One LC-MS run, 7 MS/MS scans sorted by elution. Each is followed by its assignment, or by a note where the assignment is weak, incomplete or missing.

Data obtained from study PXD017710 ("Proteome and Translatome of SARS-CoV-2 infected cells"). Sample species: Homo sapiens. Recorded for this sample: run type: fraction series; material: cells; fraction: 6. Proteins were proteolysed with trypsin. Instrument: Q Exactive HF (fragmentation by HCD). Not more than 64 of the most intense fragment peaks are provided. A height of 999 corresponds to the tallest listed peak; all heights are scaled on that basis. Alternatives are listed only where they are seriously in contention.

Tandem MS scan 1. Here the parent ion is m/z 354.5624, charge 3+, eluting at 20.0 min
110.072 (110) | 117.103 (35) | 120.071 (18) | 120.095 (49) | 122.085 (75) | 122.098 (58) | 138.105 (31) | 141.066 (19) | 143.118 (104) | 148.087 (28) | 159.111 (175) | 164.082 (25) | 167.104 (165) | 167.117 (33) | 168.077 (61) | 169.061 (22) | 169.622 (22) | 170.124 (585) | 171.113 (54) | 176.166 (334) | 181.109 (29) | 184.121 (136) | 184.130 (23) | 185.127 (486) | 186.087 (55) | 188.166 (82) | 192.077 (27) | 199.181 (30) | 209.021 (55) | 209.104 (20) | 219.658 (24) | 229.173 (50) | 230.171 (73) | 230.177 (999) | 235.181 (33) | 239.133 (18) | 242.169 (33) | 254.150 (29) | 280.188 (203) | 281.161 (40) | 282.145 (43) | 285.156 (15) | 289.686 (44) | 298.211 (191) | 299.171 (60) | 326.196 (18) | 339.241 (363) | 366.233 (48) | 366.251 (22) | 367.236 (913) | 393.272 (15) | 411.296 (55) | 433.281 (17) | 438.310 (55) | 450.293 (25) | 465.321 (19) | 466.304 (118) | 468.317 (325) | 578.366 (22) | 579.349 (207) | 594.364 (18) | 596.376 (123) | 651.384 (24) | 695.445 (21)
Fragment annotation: no ion series assigned
Putative peptide: no confident match

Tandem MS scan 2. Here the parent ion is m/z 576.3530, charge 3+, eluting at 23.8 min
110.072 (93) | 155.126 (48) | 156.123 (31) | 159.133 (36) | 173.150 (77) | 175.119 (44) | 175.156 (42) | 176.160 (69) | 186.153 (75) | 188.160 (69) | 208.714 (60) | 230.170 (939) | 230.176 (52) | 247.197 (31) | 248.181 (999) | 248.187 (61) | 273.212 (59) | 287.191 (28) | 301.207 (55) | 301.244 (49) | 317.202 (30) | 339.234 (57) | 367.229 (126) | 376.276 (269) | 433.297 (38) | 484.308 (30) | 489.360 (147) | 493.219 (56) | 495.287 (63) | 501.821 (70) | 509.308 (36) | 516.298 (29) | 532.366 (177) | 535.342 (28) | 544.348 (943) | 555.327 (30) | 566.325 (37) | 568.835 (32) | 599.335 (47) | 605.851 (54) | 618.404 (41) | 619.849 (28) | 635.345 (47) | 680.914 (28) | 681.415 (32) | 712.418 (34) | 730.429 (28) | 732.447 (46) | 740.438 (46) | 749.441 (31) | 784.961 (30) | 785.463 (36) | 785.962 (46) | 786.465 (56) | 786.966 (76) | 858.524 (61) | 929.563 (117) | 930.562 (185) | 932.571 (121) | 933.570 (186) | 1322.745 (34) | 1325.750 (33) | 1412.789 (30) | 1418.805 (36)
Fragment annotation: 376.276 [y1] | 489.360 [y2] | 680.914 [y7^2] | 367.229 [b1] | 495.287 [b2] | 619.849 [b6^2] | 339.234 [a1] | 110.072 [immonium H] | 230.170 [intact tag] | 681.415 [y7^2+i]
Putative peptide: (+229.16)-HQEK(+229.16)EQIK(+229.16)
Reliability: tentative, 50%

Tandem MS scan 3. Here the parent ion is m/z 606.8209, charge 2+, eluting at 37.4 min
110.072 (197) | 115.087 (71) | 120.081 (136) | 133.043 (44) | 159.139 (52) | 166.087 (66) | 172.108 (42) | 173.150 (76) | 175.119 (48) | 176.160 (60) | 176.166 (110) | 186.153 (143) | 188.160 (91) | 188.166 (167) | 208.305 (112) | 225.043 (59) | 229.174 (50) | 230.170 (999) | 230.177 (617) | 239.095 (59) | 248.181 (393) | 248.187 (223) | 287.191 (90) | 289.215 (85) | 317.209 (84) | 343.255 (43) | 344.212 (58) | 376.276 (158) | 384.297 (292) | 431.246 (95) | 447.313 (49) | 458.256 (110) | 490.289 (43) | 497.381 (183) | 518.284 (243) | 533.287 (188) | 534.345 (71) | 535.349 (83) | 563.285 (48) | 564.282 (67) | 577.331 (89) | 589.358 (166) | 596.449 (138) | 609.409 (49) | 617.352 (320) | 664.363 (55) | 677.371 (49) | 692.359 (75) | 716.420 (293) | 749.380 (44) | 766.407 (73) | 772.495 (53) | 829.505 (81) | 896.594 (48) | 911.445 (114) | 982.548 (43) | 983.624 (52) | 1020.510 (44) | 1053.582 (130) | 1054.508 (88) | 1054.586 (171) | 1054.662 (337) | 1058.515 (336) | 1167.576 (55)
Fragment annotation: no ion series assigned
Putative peptide: unassigned

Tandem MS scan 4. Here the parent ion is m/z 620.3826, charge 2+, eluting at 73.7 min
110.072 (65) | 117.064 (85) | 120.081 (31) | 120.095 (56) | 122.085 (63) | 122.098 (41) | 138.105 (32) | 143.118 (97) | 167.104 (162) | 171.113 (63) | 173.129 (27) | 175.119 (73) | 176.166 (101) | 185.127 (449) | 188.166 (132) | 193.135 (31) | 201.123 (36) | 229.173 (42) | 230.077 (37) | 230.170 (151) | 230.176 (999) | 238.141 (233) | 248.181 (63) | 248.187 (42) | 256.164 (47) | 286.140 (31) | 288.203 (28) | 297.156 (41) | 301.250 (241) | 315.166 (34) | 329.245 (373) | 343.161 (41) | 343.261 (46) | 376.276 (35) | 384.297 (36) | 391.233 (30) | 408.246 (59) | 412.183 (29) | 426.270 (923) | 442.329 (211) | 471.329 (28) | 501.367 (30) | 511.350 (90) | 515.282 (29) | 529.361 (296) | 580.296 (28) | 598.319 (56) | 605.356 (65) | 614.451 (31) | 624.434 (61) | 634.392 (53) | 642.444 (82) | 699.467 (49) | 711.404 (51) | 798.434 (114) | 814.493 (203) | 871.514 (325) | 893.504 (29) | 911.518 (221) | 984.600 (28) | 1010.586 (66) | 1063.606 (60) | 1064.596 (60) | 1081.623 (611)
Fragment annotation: no ion series assigned
Putative peptide: unidentified

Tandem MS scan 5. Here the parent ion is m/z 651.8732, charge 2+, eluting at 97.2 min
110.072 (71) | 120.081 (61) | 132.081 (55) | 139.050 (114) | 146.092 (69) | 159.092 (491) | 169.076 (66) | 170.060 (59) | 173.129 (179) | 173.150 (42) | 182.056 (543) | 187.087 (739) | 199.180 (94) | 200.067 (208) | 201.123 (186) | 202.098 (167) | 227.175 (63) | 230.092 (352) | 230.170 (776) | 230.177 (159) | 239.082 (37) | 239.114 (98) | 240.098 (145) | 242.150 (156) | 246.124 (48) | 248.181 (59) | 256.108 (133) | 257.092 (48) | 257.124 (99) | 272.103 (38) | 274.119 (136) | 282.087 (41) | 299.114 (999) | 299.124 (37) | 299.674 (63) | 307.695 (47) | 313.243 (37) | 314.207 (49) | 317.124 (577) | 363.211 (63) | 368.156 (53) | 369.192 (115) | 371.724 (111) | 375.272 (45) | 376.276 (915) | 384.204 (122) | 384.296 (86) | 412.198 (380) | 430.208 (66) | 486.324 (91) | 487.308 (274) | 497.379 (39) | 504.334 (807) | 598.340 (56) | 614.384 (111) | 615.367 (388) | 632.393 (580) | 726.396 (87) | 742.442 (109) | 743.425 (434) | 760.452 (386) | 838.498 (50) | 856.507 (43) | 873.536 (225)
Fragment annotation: no ion series assigned
Putative peptide: no confident match

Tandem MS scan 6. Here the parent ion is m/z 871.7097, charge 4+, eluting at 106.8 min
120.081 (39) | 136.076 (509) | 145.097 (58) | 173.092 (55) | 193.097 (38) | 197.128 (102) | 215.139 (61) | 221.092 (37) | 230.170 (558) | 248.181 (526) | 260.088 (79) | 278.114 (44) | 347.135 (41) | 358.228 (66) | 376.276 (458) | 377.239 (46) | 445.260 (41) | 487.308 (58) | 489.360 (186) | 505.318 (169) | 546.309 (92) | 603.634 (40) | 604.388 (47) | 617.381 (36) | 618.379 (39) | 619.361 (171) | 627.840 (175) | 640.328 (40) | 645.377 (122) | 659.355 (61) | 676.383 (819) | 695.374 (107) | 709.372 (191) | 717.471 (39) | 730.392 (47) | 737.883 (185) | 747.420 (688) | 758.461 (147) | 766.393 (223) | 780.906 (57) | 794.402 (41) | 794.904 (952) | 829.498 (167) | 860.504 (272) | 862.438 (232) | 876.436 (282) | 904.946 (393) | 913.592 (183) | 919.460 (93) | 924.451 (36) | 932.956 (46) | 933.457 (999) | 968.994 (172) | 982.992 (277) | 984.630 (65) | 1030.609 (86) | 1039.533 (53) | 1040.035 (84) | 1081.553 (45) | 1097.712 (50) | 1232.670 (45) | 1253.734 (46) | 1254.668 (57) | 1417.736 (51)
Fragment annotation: no ion series assigned
Putative peptide: unknown
Several fragments fit a peptide of similar m/z: (+229.16)-QSTVLAPVIDLK(+229.16) (2+), giving 376.276 [y1] | 445.260 [b2] | 489.360 [y2] | 546.309 [b3] | 604.388 [y3] | 645.377 [b4] | 717.471 [y4] | 758.461 [b5] | 829.498 [b6] | 913.592 [y6] | 984.630 [y7] | 1097.712 [y8] | 1253.734 [b10]

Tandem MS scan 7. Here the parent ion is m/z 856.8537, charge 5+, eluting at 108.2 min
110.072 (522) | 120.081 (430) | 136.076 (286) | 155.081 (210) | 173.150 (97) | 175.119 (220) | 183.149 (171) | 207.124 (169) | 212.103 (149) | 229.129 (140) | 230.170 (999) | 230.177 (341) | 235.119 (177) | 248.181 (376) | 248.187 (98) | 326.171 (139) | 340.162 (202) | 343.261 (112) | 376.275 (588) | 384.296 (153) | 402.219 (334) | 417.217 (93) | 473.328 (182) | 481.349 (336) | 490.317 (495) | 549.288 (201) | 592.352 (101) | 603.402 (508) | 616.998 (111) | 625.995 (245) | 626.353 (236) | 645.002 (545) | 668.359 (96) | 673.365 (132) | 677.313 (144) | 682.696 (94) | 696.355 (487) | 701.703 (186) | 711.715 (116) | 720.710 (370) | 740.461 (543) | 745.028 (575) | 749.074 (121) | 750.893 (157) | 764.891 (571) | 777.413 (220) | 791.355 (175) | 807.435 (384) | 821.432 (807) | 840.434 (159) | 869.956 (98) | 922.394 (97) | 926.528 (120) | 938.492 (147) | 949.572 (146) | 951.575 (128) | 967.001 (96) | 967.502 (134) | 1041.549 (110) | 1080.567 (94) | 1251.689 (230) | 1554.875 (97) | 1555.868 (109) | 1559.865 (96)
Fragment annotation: no ion series assigned
Putative peptide: unassigned